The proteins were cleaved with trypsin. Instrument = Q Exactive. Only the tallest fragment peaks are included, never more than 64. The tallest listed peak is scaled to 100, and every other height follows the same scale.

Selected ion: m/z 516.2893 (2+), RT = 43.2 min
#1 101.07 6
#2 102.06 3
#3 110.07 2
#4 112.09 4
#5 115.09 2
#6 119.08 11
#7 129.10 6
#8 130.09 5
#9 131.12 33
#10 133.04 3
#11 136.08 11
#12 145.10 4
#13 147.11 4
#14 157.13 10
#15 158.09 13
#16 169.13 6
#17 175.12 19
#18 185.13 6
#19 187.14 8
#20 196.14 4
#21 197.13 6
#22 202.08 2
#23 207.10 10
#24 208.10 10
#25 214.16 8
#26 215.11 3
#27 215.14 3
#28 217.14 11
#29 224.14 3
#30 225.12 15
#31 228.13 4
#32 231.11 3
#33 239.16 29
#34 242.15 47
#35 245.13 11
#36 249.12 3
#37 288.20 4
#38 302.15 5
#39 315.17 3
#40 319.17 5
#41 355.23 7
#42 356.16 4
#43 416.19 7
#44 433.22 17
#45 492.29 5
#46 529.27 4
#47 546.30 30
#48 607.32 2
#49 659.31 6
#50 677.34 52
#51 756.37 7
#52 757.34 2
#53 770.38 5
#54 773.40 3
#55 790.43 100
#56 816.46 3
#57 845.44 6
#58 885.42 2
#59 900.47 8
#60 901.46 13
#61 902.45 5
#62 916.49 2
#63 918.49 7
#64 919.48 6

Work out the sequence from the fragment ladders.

The neutral mass is 1030.564 Da for the 2+ precursor at m/z 516.2893.

y-ion ladder, read starting at the C-terminus, from H2O plus a proton (19.018):
y1 175.12: +156.10 = R
y3 319.17: +144.05 = a gap consistent with G + S
y4 433.22: +114.05 = N
y5 546.30: +113.08 = L/I
y6 677.34: +131.04 = M
y7 790.43: +113.09 = L/I
y8 918.49: +128.06 = Q
What remains between the final y ion and the whole peptide (MH+)? 113.08 = L/I

Starting from a proton (1.007), the b series reads from the N-terminus:
b2 242.15: +241.14 = a gap consistent with L/I + Q
b3 355.23: +113.08 = L/I

Together the steps give LQLMLN<144.05>R, with each open stretch written as its mass. I and L are not distinguished.

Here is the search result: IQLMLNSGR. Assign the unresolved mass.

144.05: SG, 144.053 by calculation
Its calculated mass is 1030.559 Da, and the precursor gives 1030.564.

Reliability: 99%
Matched peaks:
175.12,y1
319.17,y3
433.22,y4
546.30,y5
677.34,y6
790.43,y7
918.49,y8
242.15,b2
355.23,b3
158.09,y1-NH3
215.11,y2-NH3
302.15,y3-NH3
416.19,y4-NH3
529.27,y5-NH3
773.40,y7-NH3
900.47,y8-H2O
901.46,y8-NH3
224.14,b2-H2O
225.12,b2-NH3
214.16,a2
202.08,internal NS
217.14,internal LM-CO
228.13,internal LN
245.13,internal LM
315.17,internal LNS
101.07,imm(Q)
112.09,imm(R-NH3)